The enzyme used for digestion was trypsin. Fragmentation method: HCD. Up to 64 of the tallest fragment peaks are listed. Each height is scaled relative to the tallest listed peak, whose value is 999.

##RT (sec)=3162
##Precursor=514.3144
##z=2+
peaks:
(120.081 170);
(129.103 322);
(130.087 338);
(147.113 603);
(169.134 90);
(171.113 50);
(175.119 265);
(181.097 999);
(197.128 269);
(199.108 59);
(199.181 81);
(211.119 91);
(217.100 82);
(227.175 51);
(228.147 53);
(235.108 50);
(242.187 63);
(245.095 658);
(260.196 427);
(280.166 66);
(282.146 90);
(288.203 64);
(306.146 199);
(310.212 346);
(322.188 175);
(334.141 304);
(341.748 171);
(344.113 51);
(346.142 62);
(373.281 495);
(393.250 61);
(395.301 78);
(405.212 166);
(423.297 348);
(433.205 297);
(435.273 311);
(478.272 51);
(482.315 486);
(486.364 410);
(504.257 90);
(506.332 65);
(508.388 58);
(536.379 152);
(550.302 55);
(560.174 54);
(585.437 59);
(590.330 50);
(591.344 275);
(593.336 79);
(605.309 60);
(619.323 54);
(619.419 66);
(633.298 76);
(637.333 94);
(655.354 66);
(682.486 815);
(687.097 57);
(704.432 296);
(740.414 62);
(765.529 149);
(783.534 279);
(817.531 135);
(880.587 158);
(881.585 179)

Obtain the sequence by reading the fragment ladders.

The neutral mass calculated from the precursor m/z 514.3144 and charge 2+ is 1026.614 Da.

Reading from the C-terminal end, the y series starts at water plus a proton (19.018):
y1 147.113: +128.095 = K
y2 260.196: +113.083 = L/I
y3 373.281: +113.085 = L/I
y4 486.364: +113.083 = L/I
y5 585.437: +99.073 = V
y6 682.486: +97.049 = P
y7 783.534: +101.048 = T
y8 880.587: +97.053 = P
Interval from the last y ion to the full peptide (MH+): 147.03 = M(+15.99)

b ions read from the N-terminal end; the starting point is a proton (1.007):
b2 245.095: +244.088 = a gap that could be D + E, or M(+15.99) + P
b3 346.142: +101.047 = T
b? 655.354: +309.212 = a stretch of undetermined residues
Last b ion to MH+ minus water: 354.26 = a stretch of undetermined residues

Peptide: M[+15.9949]PTPVILLK | calculated mass: 1026.615 Da. Telling L from I takes more than these masses.

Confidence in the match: almost certain, 99%
Peak annotations: 129.103: y1-H2O, 130.087: y1-NH3, 147.113: y1, 181.097: b2-CH4SO, 217.100: a2, 242.187: y2-H2O, 245.095: b2, 260.196: y2, 282.146: b3-CH4SO, 310.212: internal PVI, 341.748: y6^2, 346.142: b3, 373.281: y3, 423.297: internal PVIL, 482.315: precursor-CH4SO^2, 486.364: y4, 536.379: internal PVILL, 585.437: y5, 637.333: b6-H2O, 655.354: b6, 682.486: y6, 704.432: b7-CH4SO, 765.529: y7-H2O, 783.534: y7, 880.587: y8